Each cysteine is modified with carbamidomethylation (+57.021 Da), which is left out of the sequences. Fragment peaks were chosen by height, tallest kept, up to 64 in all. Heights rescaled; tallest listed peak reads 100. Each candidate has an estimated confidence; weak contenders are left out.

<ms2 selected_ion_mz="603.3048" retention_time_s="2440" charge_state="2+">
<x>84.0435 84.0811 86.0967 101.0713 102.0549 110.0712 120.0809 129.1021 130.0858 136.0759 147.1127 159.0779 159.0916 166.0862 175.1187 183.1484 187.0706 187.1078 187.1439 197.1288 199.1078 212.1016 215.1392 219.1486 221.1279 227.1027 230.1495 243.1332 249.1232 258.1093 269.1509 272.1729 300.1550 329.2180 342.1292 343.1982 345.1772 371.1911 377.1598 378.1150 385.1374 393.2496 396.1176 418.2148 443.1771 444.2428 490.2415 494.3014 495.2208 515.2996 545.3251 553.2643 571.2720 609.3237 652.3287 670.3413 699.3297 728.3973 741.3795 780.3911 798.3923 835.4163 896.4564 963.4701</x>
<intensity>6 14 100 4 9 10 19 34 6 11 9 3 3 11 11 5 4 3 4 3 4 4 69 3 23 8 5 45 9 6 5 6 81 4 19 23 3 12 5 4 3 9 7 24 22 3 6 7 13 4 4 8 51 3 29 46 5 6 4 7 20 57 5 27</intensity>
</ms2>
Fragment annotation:
y1 166.0862
y3 393.2496
y4 494.3014
y5 609.3237
y7 835.4163
y7^2 418.2148
y9 963.4701
b2 243.1332
b3 300.1550
b4 371.1911
a2 215.1392
a4 343.1982
int. EG-CO 159.0779
int. EG 187.0706
int. PE-CO 199.1078
int. PE 227.1027
int. TK 230.1495
int. EGA 258.1093
int. TKV 329.2180
int. PED 342.1292
int. DTK 345.1772
int. PEDT 443.1771
int. DTKV 444.2428
int. PEDTK 571.2720
int. PEDTKV 670.3413
immonium E-H2O 84.0435
immonium K-NH3 84.0811
immonium L/I 86.0967
immonium E 102.0549
immonium F 120.0809
Rank 1: LEGAPEDTKVF, confident, 99%
Molecular formula: C54H84N12O19; Theoretical neutral mass: 1204.5976 Da; Mass error: -2.1 ppm; Bonds covered: 7 of 10; Source protein: Clathrin heavy chain (SMACR_05963, A0A8S8ZQY1); Position in protein: 211-221; Organism: Sordaria macrospora; Order not fixed by the main ion series: L1-E2, P5-E6, K9-V10

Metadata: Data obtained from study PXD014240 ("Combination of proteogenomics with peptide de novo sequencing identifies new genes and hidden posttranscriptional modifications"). The sample comes from Sordaria macrospora. Experimental condition: strain: R19027 (wild type); genotype: wild type; genome: PRJNA391581; material: mycelium; time: 7 days; medium: BMM liquid medium; method: trypsin digestion, pH 8. The peptides come from proteins digested with trypsin.